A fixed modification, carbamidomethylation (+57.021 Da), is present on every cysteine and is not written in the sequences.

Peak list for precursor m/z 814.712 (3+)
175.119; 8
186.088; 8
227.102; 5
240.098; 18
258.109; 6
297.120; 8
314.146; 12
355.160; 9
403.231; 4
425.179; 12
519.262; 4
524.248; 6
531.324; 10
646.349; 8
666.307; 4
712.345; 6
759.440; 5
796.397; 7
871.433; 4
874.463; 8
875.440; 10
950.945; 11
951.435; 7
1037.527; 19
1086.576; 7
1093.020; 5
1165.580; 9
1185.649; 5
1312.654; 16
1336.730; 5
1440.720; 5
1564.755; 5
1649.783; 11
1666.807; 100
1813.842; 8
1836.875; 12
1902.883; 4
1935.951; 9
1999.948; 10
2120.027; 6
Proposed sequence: EQGQVSM(ox)PEQFQYDIDKVER [confident, 99%]
PTMs: oxidation on M7; Theoretical neutral mass: 2441.1169 Da; Backbone bonds with an ion: 15 of 19; Organism: Sordaria macrospora; Observed mass: 2441.114 Da; Specificity: one end was not made by the enzyme; Residues whose order the peaks leave open: E1-Q2, G3-Q4, P8-E9, V18-E19
Peak labels: 1666.807 y13, 1037.527 y8, 240.098 b2-H2O, 1312.654 y10, 425.179 b4-H2O, 1836.875 y15-CH4SO, 314.146 int(QGQ), 1649.783 y13-NH3, 950.945 y15++, 1999.948 y16, 531.324 y4, 1935.951 y16-CH4SO, 355.160 int(PEQ), 1165.580 y9, 297.120 b3-H2O, 646.349 y5, 874.463 y7, 1813.842 y14, 186.088 int(QG), 175.119 y1, 258.109 b2, 712.345 y11-NH3++, 524.248 b5-H2O, 1440.720 y11, 759.440 y6, 227.102 int(PE), 1093.020 y18++, 403.231 y3, 519.262 y8++

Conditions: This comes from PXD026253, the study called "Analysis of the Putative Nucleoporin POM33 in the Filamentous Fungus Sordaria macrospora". Organism(s): Sordaria macrospora. Experimental condition: material: mycelium; medium: biomalt maize medium (BMM), liquid; time: 3 days growth; extract: anti-TagRFP-T pulldown, in-gel tryptic digest. The peptides result from digestion with trypsin. MS used: Q Exactive HF. Fragment peaks have been charge-reduced to 1+ wherever their charge could be determined.